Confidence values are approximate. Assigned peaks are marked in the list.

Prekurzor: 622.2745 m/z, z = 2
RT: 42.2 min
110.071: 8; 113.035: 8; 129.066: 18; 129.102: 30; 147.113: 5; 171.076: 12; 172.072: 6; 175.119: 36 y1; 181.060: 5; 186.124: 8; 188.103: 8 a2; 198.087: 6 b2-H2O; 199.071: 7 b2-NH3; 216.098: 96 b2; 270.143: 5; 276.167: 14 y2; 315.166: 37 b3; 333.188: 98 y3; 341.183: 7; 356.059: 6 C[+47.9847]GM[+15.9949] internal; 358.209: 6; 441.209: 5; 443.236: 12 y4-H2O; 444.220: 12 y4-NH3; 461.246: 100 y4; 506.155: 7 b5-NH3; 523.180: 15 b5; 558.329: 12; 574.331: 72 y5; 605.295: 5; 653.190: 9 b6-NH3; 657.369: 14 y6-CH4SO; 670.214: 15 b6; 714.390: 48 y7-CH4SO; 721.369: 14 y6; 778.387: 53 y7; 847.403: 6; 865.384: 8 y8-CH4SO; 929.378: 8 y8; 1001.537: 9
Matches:
1. TNVC[+47.9847]GM[+15.9949]IQGTR | 0.90
Molecular formula: C46H82N16O20S2
Theoretical neutral mass: 1242.5333 Da
Error: +0.9 ppm
Matched intensity: 82%
Bond coverage: 9 of 10
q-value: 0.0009
Protein: Meprin A subunit alpha (Mep1a, P28825)
Position in protein: 273-283
Order not fixed by the main ion series: T1-N2

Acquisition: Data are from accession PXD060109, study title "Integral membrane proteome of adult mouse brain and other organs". The sample under study is from Mus musculus. Conditions of this sample: genotype: wild type; material: kidney; extract: integral membrane fraction (carbonate-extracted); time: adult. Digest: trypsin.